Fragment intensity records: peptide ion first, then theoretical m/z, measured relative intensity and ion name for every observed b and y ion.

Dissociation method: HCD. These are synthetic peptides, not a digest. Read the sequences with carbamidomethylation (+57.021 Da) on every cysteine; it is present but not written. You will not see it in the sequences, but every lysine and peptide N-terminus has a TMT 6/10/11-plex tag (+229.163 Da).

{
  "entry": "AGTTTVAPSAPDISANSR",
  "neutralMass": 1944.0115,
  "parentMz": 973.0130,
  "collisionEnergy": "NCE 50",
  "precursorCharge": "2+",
  "mzs": [175.119, 262.151, 301.207, 358.229, 376.194, 447.231, 459.276, 534.263, 560.324, 647.347, 661.372, 760.440, 762.374, 831.477, 859.427, 930.464, 1015.562, 1114.549],
  "intensities": [72, 26, 100, 79, 9, 14, 86, 15, 81, 48, 87, 26, 2, 15, 4, 1, 1, 2],
  "assignment": ["y1", "y2", "b1", "b2", "y3", "y4", "b3", "y5", "b4", "y6", "b5", "b6", "y7", "b7", "y8", "y9", "b9", "y11"]
}

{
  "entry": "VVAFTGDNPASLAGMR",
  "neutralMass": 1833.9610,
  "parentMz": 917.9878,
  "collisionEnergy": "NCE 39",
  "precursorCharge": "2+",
  "mzs": [175.119, 306.159, 329.239, 363.181, 428.307, 434.218, 499.344, 547.302, 634.334, 646.413, 747.460, 802.424, 804.482, 916.467, 919.509, 1031.494, 1033.552, 1088.515, 1189.563, 1201.641, 1288.673, 1336.631, 1407.669, 1506.737, 1660.857],
  "intensities": [24, 2, 100, 7, 63, 10, 47, 5, 7, 24, 11, 23, 3, 72, 22, 3, 20, 12, 14, 2, 1, 14, 21, 19, 2],
  "assignment": ["y1", "y2", "b1", "y3", "b2", "y4", "b3", "y5", "y6", "b4", "b5", "y8", "b6", "y9", "b7", "y10", "b8", "y11", "y12", "b10", "b11", "y13", "y14", "y15", "b15"]
}

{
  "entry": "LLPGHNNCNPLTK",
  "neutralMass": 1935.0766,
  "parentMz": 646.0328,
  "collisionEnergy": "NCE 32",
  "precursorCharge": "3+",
  "mzs": [343.254, 344.234, 374.239, 376.276, 401.255, 431.261, 456.338, 477.323, 488.282, 568.298, 590.407, 610.413, 625.319, 663.843, 673.845, 687.460, 730.388, 740.880, 747.471, 797.422, 801.503, 861.514, 961.534, 975.557, 1075.577, 1135.588, 1189.620, 1249.631],
  "intensities": [8, 11, 16, 17, 1, 29, 26, 36, 30, 23, 15, 18, 54, 3, 8, 100, 3, 7, 15, 2, 22, 4, 10, 3, 7, 2, 3, 4],
  "assignment": ["b1", "y4++", "b5++", "y1", "y5++", "b6++", "b2", "y2", "b7++", "b8++", "y3", "b4", "b9++", "y9++", "b10++", "y4", "b11++", "y11++", "b5", "y12++", "y5", "b6", "y6", "b7", "y7", "b8", "y8", "b9"]
}

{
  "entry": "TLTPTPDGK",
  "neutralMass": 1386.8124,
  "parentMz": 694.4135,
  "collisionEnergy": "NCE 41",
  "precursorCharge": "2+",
  "mzs": [323.192, 331.218, 376.276, 433.297, 444.302, 545.350, 548.324, 645.377, 743.450, 746.425, 843.477, 944.525, 955.530, 1012.551, 1057.609],
  "intensities": [5, 58, 9, 100, 57, 55, 6, 72, 11, 11, 55, 12, 10, 1, 5],
  "assignment": ["y4++", "b1", "y1", "y2", "b2", "b3", "y3", "y4", "b5", "y5", "y6", "y7", "b7", "b8", "y8"]
}

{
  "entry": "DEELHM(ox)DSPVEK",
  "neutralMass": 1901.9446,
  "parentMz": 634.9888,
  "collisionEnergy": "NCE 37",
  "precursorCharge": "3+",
  "mzs": [345.197, 351.223, 376.276, 394.739, 427.216, 474.240, 500.734, 505.318, 558.247, 594.300, 601.763, 603.282, 604.387, 650.290, 701.440, 715.363, 716.366, 788.472, 853.425, 903.498, 1050.534, 1115.488],
  "intensities": [7, 13, 30, 2, 58, 9, 11, 48, 25, 3, 11, 66, 23, 2, 87, 5, 100, 31, 15, 23, 3, 1],
  "assignment": ["b1", "y4++", "y1", "y5++", "b5++", "b2", "b6++", "y2", "b7++", "y8++", "b8++", "b3", "y3", "b9++", "y4", "y10++", "b4", "y5", "b5", "y6", "y7", "b7"]
}

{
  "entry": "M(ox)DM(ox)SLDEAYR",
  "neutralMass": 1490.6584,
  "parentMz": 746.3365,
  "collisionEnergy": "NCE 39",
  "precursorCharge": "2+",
  "mzs": [175.119, 338.182, 377.206, 409.219, 492.233, 538.262, 653.289, 726.300, 766.373, 839.384, 853.405, 954.411, 1000.440, 1115.467],
  "intensities": [69, 8, 6, 47, 8, 100, 6, 2, 13, 1, 12, 3, 2, 1],
  "assignment": ["y1", "y2", "b1", "y3", "b2", "y4", "y5", "b4", "y6", "b5", "y7", "b6", "y8", "y9"]
}

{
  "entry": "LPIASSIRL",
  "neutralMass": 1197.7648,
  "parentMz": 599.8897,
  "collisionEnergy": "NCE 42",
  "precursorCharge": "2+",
  "mzs": [132.102, 288.203, 343.254, 401.287, 440.307, 488.319, 534.342, 553.391, 575.351, 624.428, 646.388, 711.460, 759.472, 798.492, 856.525, 911.576],
  "intensities": [1, 9, 100, 4, 6, 3, 7, 19, 4, 13, 15, 10, 5, 13, 81, 3],
  "assignment": ["y1", "y2", "b1", "y3", "b2", "y4", "b8++", "b3", "y5", "b4", "y6", "b5", "y7", "b6", "y8", "b7"]
}